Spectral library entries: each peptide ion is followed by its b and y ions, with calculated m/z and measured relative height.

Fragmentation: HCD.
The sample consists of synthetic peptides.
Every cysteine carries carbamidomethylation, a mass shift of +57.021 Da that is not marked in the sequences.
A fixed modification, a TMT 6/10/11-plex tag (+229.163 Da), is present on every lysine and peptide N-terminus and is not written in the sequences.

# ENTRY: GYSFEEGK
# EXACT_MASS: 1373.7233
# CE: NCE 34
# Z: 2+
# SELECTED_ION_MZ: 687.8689
#Product m/z	abundance	label
287.192	53	b1
376.276	25	y1
433.297	100	y2
450.255	52	b2
537.287	39	b3
562.340	53	y3
684.355	24	b4
691.382	33	y4
813.398	35	b5
838.451	19	y5
925.483	24	y6
942.441	26	b6
999.462	7	b7
1088.546	8	y7

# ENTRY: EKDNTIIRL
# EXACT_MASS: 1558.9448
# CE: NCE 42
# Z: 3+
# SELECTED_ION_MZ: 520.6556
#Product m/z	abundance	label
132.102	3	y1
288.203	11	y2
358.739	6	b2²⁺
359.213	12	b1
401.287	12	y3
416.252	68	b3²⁺
473.274	41	b4²⁺
514.371	6	y4
523.798	100	b5²⁺
580.340	42	b6²⁺
601.377	9	y8²⁺
615.419	4	y5
636.882	22	b7²⁺
729.462	28	y6
844.489	5	y7

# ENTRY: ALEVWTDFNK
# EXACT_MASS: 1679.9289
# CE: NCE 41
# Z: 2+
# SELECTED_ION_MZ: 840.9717
#Product m/z	abundance	label
301.207	55	b1
376.276	20	y1
414.291	33	b2
490.319	14	y2
543.334	100	b3
637.387	27	y3
642.402	34	b4
752.414	10	y4
828.482	8	b5
853.462	12	y5
929.529	3	b6
1039.541	10	y6
1044.556	11	b7
1138.609	3	y7
1191.625	1	b8
1267.652	1	y8
1380.736	1	y9

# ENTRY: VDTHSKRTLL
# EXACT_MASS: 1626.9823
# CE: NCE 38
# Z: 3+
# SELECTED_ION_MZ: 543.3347
#Product m/z	abundance	label
132.102	4	y1
329.239	7	b1
341.690	11	b4²⁺
385.206	4	b5²⁺
430.300	2	y5²⁺
444.266	100	b2
473.816	7	y6²⁺
542.345	8	y7²⁺
545.313	18	b3
563.835	6	b6²⁺
592.869	97	y8²⁺
650.383	13	y9²⁺
682.372	4	b4
1299.758	1	y9

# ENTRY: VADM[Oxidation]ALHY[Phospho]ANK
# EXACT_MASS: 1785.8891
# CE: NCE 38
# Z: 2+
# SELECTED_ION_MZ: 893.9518
#Product m/z	abundance	label
329.239	46	b1
376.276	39	y1
400.276	23	b2
471.226	8	y5²⁺
490.319	25	y2
515.303	100	b3
527.768	2	y6²⁺
561.356	40	y3
662.338	11	b4
733.375	15	b5
804.385	29	y4
846.459	13	b6
941.444	23	y5
983.518	6	b7
1054.528	14	y6
1125.566	10	y7
1272.601	3	y8

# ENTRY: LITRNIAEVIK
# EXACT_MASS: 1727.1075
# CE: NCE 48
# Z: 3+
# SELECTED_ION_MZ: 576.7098
#Product m/z	abundance	label
343.254	78	b1
357.247	30	b4²⁺
376.276	100	y1
414.269	19	b5²⁺
456.338	66	b2
470.811	8	b6²⁺
489.360	63	y2
506.329	15	b7²⁺
557.386	35	b3
570.851	50	b8²⁺
588.428	27	y3
620.385	10	b9²⁺
693.438	4	y10²⁺
713.487	5	b4
717.471	16	y4
788.508	19	y5
827.530	2	b5
901.592	2	y6
940.614	2	b6
1011.651	5	b7
1140.694	19	b8
1239.762	2	b9

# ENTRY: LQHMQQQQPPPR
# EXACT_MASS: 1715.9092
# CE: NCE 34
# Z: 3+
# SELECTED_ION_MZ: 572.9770
#Product m/z	abundance	label
175.119	14	y1
233.642	8	y4²⁺
272.172	12	y2
304.690	48	b3²⁺
343.254	16	b1
369.224	24	y3
370.210	15	b4²⁺
425.730	1	y7²⁺
434.239	36	b5²⁺
466.277	100	y4
471.313	74	b2
489.759	6	y8²⁺
498.268	26	b6²⁺
562.298	18	b7²⁺
594.336	14	y5
608.372	69	b3
626.327	6	b8²⁺
722.394	21	y6
739.412	25	b4
850.453	21	y7
867.471	12	b5
978.512	18	y8
995.529	6	b6
1109.552	6	y9
1123.588	3	b7
1251.647	1	b8

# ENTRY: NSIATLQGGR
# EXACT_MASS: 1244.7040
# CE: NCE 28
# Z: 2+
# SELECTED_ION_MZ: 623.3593
#Product m/z	abundance	label
175.119	35	y1
232.140	3	y2
289.162	18	y3
344.213	60	b1
417.220	9	y4
431.245	37	b2
530.305	11	y5
544.329	45	b3
615.366	100	b4
631.352	15	y6
702.389	37	y7
716.414	31	b5
815.473	17	y8
829.498	25	b6
902.505	24	y9
957.557	19	b7
1014.578	6	b8
1071.600	13	b9

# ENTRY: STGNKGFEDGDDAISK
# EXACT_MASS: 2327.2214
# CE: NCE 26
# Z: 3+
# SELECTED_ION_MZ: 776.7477
#Product m/z	abundance	label
317.202	7	b1
376.276	9	y1
418.250	4	b2
463.308	26	y2
473.790	8	b5²⁺
502.300	4	b6²⁺
575.835	7	b7²⁺
589.314	2	b4
640.356	18	b8²⁺
647.429	39	y4
697.869	100	b9²⁺
726.380	4	b10²⁺
762.456	27	y5
783.894	35	b11²⁺
841.407	51	b12²⁺
870.464	2	y12²⁺
876.926	13	b13²⁺
927.486	1	y13²⁺
933.468	13	b14²⁺
934.504	51	y7
955.997	4	y14²⁺
976.984	2	b15²⁺
1006.520	4	y15²⁺
1049.531	7	y8
1178.574	3	y9
1382.664	2	y11
1394.732	1	b9

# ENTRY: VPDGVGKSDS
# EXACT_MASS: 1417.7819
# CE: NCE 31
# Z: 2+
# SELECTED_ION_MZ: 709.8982
#Product m/z	abundance	label
329.239	100	b1
426.291	1	b2
541.318	36	b3
545.783	16	y9²⁺
556.347	4	b7²⁺
599.863	2	b8²⁺
657.377	48	b9²⁺
665.367	2	y4
697.408	3	b5
722.388	9	y5
821.457	1	y6
878.478	34	y7
993.505	2	y8
1090.558	67	y9

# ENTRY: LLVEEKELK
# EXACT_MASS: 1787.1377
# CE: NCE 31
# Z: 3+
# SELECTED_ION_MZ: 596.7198
#Product m/z	abundance	label
343.254	38	b1
376.276	25	y1
456.338	29	b2
488.334	37	y4²⁺
489.360	23	y2
552.855	43	y5²⁺
555.407	12	b3
585.879	13	b6²⁺
617.376	31	y6²⁺
618.402	8	y3
650.400	41	b7²⁺
666.911	54	y7²⁺
684.449	25	b4
706.942	20	b8²⁺
723.453	100	y8²⁺
813.492	20	b5

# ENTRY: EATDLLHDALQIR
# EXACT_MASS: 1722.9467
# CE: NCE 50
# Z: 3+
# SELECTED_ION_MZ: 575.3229
#Product m/z	abundance	label
175.119	17	y1
288.203	3	y2
359.213	22	b1
416.262	3	y3
430.250	13	b2
529.346	3	y4
531.298	10	b3
562.793	1	b8²⁺
600.383	18	y5
646.325	100	b4
715.410	13	y6
759.409	11	b5
852.469	3	y7
872.493	4	b6

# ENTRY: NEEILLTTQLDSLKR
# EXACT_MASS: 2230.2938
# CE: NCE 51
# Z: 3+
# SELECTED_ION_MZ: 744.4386
#Product m/z	abundance	label
175.119	24	y1
344.213	22	b1
366.750	6	y4²⁺
473.256	37	b2
532.377	2	y2
602.298	100	b3
715.382	41	b4
732.493	10	y4
828.466	18	b5
847.520	1	y5
941.551	3	b6
960.604	2	y6